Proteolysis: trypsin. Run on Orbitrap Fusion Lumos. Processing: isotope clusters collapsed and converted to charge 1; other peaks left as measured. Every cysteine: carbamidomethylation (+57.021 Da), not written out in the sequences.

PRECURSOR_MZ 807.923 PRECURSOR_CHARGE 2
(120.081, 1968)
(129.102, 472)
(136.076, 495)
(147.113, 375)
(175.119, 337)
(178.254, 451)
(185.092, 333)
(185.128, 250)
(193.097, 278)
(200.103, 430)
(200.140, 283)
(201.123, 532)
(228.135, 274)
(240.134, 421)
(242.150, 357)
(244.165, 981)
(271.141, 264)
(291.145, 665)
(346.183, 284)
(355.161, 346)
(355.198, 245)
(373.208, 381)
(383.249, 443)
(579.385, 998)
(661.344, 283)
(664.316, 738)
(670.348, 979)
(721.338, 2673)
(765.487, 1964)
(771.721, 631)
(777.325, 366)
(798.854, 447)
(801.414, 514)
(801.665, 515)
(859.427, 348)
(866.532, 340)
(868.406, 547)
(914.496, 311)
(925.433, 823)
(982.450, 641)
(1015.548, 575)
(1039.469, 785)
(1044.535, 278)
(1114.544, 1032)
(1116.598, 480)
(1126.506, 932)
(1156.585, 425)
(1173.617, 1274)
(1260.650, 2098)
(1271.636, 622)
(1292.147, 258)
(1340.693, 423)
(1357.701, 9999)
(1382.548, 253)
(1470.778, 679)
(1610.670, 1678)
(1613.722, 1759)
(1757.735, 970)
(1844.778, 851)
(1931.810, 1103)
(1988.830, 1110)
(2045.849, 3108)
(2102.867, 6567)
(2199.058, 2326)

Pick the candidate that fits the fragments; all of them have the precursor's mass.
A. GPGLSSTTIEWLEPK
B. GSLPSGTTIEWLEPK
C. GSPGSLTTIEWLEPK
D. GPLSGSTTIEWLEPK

Candidate B. Ion matches (b and y): 7 for A, 12 for B, 8 for C and 9 for D.

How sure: 99%
Ion assignments: 129.102 (y1-H2O), 147.113 (y1), 240.134 (b3-H2O), 244.165 (y2), 355.198 (b4), 373.208 (y3), 670.348 (y12-H2O++), 801.414 (y6), 914.496 (y7), 1015.548 (y8), 1116.598 (y9), 1156.585 (y10-NH3), 1173.617 (y10), 1260.650 (y11), 1357.701 (y12), 1470.778 (y13)